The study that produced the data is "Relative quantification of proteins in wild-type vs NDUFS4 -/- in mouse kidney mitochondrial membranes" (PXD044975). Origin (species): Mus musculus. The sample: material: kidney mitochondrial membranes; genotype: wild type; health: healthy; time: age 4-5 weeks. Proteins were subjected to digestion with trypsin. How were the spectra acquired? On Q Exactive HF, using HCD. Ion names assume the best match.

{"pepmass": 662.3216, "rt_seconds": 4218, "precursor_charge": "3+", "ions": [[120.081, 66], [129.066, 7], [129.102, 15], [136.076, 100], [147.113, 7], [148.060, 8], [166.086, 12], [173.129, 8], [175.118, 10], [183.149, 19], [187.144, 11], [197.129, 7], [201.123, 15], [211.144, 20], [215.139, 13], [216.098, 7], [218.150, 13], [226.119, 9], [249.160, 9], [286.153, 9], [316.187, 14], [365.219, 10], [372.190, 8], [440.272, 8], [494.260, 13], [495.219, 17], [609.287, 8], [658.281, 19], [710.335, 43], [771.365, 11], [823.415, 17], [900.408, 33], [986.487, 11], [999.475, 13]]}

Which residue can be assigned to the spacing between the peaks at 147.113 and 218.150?
Delta = 71.037; match: alanine (A) (residue mass 71.037).

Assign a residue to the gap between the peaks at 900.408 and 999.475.
The gap is 99.067, which matches valine (V), residue mass 99.068.

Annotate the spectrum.
  147.113 y1
  218.150 y2
  365.219 y3
  494.260 y4
  609.287 y5
  710.335 y6
  823.415 y7
  986.487 y8
  495.219 b4
  658.281 b5
  771.365 b6
  900.408 b7
  999.475 b8
  129.102 y1-H2O
  201.123 y2-NH3
  187.144 internal-LT-CO
  197.129 internal-LT-H2O
  215.139 internal-LT
  120.081 F immonium
  136.076 Y immonium

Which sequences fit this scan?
{"DELHYLEVYLTDEFAK": "99%"}

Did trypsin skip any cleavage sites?
The peptide contains none.

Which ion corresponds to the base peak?
Peak m/z 136.076 -> Y immonium: the immonium ion of tyrosine.

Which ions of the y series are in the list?
y1, y2, y3, y4, y5, y6, y7 and y8.